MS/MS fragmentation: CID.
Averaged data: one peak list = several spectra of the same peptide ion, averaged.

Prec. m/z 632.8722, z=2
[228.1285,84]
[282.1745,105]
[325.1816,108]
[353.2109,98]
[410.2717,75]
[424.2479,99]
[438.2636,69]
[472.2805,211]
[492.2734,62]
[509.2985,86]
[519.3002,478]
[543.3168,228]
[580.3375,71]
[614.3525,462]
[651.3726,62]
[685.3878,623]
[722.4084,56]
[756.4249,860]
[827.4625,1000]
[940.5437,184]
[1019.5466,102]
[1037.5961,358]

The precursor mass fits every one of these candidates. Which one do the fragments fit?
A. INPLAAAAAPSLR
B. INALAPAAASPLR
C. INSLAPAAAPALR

INPLAAAAAPSLR, choice A.

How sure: almost certain
Annotated peaks: b2+ 228.1285, internal PLA 282.1745, b3+ 325.1816, internal PLAA 353.2109, a4+ 410.2717, internal PLAAA 424.2479, b4+ 438.2636, y4+ 472.2805, b5-NH3+ 492.2734, b5+ 509.2985, y11++ 519.3002, y5+ 543.3168, b6+ 580.3375, y6+ 614.3525, b7+ 651.3726, y7+ 685.3878, b8+ 722.4084, y8+ 756.4249, y9+ 827.4625, y10+ 940.5437, y11+ 1037.5961